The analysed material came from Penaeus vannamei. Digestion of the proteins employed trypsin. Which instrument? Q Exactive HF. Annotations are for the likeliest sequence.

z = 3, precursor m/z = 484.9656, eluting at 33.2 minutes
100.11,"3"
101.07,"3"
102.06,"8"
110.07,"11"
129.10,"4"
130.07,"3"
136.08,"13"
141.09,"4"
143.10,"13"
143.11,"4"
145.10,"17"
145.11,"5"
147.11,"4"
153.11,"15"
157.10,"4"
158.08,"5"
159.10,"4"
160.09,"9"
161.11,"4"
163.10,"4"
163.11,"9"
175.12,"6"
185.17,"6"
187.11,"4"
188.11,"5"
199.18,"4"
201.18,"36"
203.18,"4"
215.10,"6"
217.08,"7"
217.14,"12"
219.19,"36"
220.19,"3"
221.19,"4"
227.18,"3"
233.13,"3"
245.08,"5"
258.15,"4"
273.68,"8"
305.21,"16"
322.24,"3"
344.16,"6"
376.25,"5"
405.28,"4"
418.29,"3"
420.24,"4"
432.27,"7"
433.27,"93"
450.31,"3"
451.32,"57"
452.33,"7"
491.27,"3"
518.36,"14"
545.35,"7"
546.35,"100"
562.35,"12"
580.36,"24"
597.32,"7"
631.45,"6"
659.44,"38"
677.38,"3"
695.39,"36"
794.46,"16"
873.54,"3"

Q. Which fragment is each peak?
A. 451.32 = y1, 580.36 = y2, 695.39 = y3, 794.46 = y4, 433.27 = b1, 546.35 = b2, 659.44 = b3, 873.54 = b5, 562.35 = y2-H2O, 677.38 = y3-H2O, 405.28 = a1, 518.36 = a2, 631.45 = a3, 187.11 = int VD-CO, 199.18 = int LL-CO, 215.10 = int VD, 217.08 = int DE-CO, 227.18 = int LL, 245.08 = int DE, 101.07 = Q immonium, 102.06 = E immonium, 305.21 = whole tag

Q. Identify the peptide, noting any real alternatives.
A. [iTRAQ8plex]-QLLVDEK[iTRAQ8plex], 0.99

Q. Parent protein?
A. Thioredoxin domain-containing protein (C7M84_020088, A0A423SCZ5), residues 38 to 44.